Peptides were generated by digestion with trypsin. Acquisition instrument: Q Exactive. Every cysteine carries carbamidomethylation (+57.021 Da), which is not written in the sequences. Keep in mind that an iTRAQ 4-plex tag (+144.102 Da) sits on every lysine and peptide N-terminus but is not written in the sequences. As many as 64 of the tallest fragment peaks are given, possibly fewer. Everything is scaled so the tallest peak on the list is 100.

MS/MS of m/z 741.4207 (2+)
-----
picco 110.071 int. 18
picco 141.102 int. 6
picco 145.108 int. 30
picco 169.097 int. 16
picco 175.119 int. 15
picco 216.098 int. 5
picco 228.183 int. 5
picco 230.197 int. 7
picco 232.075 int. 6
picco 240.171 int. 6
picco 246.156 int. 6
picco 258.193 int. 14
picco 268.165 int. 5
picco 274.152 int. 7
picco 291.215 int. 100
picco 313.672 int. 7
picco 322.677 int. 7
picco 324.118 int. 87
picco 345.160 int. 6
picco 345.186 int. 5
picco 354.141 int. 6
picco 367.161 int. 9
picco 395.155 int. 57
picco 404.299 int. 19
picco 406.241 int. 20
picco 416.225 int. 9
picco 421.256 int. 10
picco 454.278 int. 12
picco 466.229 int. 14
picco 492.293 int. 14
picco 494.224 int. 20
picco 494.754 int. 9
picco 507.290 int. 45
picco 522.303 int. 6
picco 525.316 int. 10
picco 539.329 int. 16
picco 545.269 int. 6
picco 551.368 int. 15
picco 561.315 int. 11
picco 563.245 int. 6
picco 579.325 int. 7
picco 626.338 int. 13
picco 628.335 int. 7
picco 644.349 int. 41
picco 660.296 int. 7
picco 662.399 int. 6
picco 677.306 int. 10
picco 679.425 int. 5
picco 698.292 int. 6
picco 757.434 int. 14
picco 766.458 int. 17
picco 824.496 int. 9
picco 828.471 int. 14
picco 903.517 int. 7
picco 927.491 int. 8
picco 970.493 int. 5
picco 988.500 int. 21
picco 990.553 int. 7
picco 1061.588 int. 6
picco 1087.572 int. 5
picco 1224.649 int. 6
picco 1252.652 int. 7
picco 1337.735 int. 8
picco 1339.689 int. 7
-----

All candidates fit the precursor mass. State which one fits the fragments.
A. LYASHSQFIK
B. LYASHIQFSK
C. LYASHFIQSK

A.

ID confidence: 0.99
Marked peaks: y1 at 291.215, whole tag at 145.108, y2 at 404.299, H immonium at 110.071, y5 at 766.458, y3 at 551.368, b3 at 492.293, b1 at 258.193, b4-H2O at 561.315, b2 at 421.256, a1 at 230.197, b4 at 579.325, y7 at 990.553, y6 at 903.517, y8 at 1061.588, y9 at 1224.649, y4-NH3 at 662.399, y4 at 679.425